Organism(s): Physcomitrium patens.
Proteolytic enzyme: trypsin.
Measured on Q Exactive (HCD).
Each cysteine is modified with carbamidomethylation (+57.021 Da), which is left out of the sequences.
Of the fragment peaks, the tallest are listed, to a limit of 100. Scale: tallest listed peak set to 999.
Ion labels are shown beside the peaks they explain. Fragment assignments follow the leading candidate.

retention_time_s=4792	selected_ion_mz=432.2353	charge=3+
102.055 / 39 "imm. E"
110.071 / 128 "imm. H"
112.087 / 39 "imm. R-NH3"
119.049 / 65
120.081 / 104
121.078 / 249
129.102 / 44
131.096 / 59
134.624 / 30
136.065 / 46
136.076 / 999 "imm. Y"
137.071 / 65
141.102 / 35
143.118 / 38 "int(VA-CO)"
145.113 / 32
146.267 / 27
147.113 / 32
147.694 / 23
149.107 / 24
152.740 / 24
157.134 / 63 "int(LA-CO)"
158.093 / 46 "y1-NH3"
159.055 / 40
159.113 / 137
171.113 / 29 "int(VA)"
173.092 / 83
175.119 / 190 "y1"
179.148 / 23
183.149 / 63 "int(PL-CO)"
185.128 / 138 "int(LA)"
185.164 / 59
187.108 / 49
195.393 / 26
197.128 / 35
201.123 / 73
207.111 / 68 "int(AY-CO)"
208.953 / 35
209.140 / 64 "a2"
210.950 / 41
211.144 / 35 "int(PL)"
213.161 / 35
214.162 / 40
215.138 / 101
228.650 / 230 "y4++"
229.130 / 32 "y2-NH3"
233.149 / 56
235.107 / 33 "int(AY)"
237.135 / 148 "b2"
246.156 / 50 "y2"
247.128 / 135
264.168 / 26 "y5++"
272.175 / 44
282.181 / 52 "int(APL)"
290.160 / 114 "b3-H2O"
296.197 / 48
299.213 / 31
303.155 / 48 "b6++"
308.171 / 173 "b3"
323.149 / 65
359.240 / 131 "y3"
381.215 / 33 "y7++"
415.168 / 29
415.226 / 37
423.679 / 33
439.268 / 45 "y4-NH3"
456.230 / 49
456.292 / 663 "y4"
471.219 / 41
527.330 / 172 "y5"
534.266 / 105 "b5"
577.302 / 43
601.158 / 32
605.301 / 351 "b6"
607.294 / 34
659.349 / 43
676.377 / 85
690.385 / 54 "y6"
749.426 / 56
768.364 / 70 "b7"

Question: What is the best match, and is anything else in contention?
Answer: HVAPEAYAPLAR
Reliability: confident, 99%